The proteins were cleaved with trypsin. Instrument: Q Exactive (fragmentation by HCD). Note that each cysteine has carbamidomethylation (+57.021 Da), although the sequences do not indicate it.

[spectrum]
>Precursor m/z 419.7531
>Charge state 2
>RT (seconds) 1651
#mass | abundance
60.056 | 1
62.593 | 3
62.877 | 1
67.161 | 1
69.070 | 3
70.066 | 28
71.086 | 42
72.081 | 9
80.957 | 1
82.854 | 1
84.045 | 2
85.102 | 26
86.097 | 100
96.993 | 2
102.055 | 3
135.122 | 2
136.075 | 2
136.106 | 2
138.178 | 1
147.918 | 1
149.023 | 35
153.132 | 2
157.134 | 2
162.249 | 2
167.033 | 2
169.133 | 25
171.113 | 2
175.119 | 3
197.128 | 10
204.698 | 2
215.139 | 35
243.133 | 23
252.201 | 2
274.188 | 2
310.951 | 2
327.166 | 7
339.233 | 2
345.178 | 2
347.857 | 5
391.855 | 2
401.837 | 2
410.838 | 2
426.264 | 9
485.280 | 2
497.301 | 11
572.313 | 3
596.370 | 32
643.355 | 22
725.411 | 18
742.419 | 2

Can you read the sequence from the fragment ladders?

The precursor is at m/z 419.7531, its charge is 2+, and its neutral mass is 837.492 Da.

y series, reading in from the C-terminus, initial value water plus a proton (19.018):
y1 153.132: +134.114 = K(+6.02)
y2 252.201: +99.069 = V
y3 339.233: +87.032 = S
y4 426.264: +87.031 = S
y5 497.301: +71.037 = A
y6 596.370: +99.069 = V
y7 725.411: +129.041 = E
MH+ exceeds the last y ion by 113.09, corresponding to L/I

Matched to IEVASSVK[+6.0201], 837.490 Da calc. Note that the steps do not separate L from I.

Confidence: secure, 99%
Peak annotations: 72.081 is V immonium | 84.045 is E-H2O immonium | 86.097 is L/I immonium | 102.055 is E immonium | 135.122 is y1-H2O | 136.106 is y1-NH3 | 153.132 is y1 | 171.113 is internal VA | 215.139 is a2 | 243.133 is b2 | 252.201 is y2 | 339.233 is y3 | 345.178 is internal VASS | 426.264 is y4 | 497.301 is y5 | 596.370 is y6 | 725.411 is y7